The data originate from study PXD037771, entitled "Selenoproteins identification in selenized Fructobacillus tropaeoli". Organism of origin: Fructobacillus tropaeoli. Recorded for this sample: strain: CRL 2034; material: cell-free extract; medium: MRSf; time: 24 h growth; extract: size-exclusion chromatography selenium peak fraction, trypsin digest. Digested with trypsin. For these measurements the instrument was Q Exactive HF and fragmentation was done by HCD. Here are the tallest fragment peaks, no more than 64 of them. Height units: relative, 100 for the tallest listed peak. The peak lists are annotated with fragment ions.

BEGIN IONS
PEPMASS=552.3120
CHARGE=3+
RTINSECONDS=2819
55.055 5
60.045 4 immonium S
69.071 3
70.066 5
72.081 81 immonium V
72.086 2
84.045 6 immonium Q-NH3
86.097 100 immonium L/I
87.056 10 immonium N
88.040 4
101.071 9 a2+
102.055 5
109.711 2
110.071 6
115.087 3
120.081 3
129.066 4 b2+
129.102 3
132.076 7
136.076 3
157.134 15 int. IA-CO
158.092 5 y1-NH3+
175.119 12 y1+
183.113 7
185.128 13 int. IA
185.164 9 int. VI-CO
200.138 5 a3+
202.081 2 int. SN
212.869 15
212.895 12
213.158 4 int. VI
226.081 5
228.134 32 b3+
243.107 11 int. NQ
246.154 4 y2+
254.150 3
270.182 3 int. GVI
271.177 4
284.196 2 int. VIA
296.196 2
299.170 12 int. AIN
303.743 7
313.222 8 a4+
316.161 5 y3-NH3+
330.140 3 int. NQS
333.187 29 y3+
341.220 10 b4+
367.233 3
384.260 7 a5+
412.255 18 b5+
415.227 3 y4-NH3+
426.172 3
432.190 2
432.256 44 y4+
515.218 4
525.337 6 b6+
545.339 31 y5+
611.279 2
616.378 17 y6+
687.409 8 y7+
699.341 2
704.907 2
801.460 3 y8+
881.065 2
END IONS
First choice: AGVIAINQSNAALVSAR [99%]
Modified residues: none | Theoretical neutral mass: 1653.9162 Da | Precursor mass error: -1.2 ppm | Cleavages seen: 13 of 16 | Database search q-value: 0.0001 | Source protein: Exopolysaccharide export protein/domain GumC/Wzc1 (GumC) (R53137_KAKDMLNK_00104, A0ABN9YNG7) | Protein positions: 1760-1776 | Order not fixed by the main ion series: A1-G2, N7-S9